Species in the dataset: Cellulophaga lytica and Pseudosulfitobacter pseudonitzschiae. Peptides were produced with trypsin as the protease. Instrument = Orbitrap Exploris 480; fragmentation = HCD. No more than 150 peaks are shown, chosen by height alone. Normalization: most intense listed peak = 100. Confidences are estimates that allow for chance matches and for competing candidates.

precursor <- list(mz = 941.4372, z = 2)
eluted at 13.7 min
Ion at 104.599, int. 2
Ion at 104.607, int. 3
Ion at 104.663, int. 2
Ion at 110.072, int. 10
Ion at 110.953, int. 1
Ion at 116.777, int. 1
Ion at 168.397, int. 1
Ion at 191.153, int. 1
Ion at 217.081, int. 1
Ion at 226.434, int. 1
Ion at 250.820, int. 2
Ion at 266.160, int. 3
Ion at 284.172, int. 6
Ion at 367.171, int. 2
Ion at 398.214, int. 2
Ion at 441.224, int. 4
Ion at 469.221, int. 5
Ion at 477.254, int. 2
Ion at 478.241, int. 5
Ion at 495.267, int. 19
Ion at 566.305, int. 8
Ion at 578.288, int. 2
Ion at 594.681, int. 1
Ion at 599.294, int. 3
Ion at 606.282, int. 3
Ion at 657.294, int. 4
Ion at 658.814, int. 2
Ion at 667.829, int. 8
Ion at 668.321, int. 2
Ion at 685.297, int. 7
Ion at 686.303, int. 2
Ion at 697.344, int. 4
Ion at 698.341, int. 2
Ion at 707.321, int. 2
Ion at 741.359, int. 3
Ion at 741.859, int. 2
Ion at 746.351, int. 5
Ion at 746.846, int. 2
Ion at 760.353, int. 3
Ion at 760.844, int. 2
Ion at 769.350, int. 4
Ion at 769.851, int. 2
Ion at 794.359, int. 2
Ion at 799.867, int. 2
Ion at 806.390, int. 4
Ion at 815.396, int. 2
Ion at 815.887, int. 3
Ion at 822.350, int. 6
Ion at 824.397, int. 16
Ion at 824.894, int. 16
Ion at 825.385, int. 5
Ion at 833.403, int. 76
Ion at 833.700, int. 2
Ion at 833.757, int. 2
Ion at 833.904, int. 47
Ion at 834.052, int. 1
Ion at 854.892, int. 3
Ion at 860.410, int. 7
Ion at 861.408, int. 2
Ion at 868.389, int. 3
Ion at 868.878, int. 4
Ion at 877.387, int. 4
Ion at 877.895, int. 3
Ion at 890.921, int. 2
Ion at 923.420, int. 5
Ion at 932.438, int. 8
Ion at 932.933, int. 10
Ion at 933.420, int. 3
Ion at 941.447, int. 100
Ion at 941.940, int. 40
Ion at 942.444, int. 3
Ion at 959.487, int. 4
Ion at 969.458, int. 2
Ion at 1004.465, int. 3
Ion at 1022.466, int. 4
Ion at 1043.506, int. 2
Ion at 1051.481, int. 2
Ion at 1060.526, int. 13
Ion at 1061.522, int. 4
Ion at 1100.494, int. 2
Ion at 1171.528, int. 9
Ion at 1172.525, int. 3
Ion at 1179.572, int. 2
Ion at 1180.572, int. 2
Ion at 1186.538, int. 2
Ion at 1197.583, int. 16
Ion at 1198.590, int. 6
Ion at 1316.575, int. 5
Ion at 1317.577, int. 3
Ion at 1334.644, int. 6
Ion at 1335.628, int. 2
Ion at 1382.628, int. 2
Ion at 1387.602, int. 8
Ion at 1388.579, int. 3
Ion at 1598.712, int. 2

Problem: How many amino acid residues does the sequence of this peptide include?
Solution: It contains 16 residues.

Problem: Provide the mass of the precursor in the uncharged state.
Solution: It comes to 1880.860 Da, via (m/z − 1.00728) × 2.

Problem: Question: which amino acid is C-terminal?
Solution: Lysine (K).

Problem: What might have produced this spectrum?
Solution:
1. TDPSFHHTVYMAPNHK	99%

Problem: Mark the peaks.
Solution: 833.40 y14^2; 833.90 y14^2 M+1; 495.27 y4; 1197.58 y10; 824.89 y14-H2O^2 M+1; 824.40 y14-H2O^2; 1060.53 y9; 932.93 precursor-NH3^2; 110.07 Imm-H; 667.83 y11^2; 566.31 y5; 932.44 precursor-H2O^2; 1387.60 b12; 685.30 b6; 860.41 y7; 1198.59 y10 M+1; 1334.64 y11; 284.17 y2; 822.35 b7; 1316.58 b11; 478.24 y4-NH3; 469.22 int(PSFH); 959.49 y8; 697.34 y6; 1061.52 y9 M+1; 1022.47 b9; 606.28 int(PSFHH); 1004.47 b9-H2O; 741.36 y12^2; 868.39 b15^2; 1317.58 b11 M+1; 599.29 y10^2; 266.16 y2-H2O; 1598.71 b14; 1180.57 y10-NH3; 477.25 y4-H2O; 658.81 y11-H2O^2; 890.92 y15^2; 1179.57 y10-H2O; 741.86 y12^2 M+1; 686.30 b6 M+1; 794.36 a7; 861.41 y7 M+1; 1043.51 y9-NH3; 799.87 b14^2; 398.21 y3; 217.08 b2

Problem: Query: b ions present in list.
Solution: b2, b6, b7, b9, b11, b12, b14 and b15.